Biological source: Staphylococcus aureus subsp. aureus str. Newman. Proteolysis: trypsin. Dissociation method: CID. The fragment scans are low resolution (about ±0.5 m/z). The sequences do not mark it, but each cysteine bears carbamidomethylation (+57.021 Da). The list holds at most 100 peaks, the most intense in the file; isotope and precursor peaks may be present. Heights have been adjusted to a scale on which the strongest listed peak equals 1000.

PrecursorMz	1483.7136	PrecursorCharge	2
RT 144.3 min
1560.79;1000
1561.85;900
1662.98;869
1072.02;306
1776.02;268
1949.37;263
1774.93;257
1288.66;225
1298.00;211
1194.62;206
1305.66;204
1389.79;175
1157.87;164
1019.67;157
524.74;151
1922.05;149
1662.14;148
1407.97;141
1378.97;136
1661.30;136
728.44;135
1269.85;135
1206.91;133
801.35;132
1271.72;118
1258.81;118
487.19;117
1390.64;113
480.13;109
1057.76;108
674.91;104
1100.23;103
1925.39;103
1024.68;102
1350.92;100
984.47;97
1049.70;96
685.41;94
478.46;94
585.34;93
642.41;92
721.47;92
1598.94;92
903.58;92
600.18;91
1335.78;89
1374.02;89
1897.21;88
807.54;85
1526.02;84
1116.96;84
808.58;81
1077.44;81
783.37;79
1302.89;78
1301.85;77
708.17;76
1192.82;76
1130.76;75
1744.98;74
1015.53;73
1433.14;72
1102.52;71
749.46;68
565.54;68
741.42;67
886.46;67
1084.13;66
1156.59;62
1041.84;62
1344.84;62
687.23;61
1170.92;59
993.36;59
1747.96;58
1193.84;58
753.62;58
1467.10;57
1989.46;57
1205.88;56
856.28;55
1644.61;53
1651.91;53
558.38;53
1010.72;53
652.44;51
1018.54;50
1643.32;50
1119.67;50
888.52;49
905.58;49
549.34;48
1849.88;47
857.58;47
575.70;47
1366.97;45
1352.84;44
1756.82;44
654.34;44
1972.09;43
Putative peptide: SENGVISNPFFLTPEESVYEAEALMGK(+8)
Est. probability: 0.90
Modified residues: a heavy SILAC label on K27
Elemental formula: C126[13C]6H200N28[15N]2O45S
Monoisotopic mass: 2965.4147 Da
Error: -0.7 ppm
Matched intensity: 34%
Cleavages seen: 10 of 26
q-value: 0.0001
Protein: Inosine-5'-monophosphate dehydrogenase (guaB, P65169)
Position in protein: 91-117
Neutral mass: 2965.413 Da
Residues the ladder does not order: S1-V5, P9-F10, P14-E16, S17-V18, Y19-K27
Annotation: y14 1560.79; y14 M+1 1561.85; y16 M+1 1776.02; y16 1774.93; b12-NH3 1288.66; b12 1305.66; b13-NH3 1389.79; y9 1019.67; y17 1922.05; b8 801.35; b5 487.19; b13-NH3 M+1 1390.64; b6 600.18; b8-H2O 783.37; b16-NH3 1744.98; b7 687.23; y11 1205.88; y16-H2O 1756.82